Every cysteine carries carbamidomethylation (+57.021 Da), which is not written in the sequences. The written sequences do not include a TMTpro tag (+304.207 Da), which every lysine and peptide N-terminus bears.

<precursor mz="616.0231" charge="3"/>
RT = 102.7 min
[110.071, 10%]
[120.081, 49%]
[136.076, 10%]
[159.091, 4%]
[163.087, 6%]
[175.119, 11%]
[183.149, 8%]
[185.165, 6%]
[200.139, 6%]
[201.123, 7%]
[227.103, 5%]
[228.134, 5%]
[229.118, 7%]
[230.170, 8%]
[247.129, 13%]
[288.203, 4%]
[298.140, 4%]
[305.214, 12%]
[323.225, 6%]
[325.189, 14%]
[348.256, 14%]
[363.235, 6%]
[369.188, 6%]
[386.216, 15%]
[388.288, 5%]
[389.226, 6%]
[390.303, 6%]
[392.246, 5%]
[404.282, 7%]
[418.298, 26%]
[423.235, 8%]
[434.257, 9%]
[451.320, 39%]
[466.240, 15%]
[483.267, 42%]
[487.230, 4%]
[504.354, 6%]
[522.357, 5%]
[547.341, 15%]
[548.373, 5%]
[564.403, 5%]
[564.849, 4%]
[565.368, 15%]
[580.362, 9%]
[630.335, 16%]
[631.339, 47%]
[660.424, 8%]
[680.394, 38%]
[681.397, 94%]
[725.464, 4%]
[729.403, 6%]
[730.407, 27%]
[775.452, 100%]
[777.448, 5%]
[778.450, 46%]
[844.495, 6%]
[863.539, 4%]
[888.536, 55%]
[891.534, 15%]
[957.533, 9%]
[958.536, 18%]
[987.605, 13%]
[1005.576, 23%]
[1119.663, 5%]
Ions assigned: 175.119 = y1 +R | 386.216 = y4 +PGG | 483.267 = y5 +P | 630.335 = y6 +F | 729.403 = y7 +V | 418.298 = b1 +L | 565.368 = b2 +F | 680.394 = b3 +D | 777.448 = b4 +P | 369.188 = y4-NH3 | 466.240 = y5-NH3 | 390.303 = a1 | 325.189 = PIN internal | 120.081 = F immonium | 305.214 = whole tag
Proposed peptide: LFDPINLVFPPGGR (very strong)
Mods: only the fixed ones
Calculated mass: 1845.0473 Da
Intensity explained: 27%
Protein match: Conserved oligomeric Golgi complex subunit 5 (Cog5, A0A8I6G993)
Protein positions: 462-475
Protein's organism: Rattus norvegicus
Precursor neutral mass: 1845.047 Da

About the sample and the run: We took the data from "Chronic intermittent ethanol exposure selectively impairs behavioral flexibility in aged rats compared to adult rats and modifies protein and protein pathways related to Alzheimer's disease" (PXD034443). Sample organism: Rattus norvegicus. The sample: material: hippocampus; time: young adult (8 weeks old at start); tmt mix: ethanol gavage and water gavage rats; fraction: 24. Cleaved with trypsin. The peptides were measured on Q Exactive HF.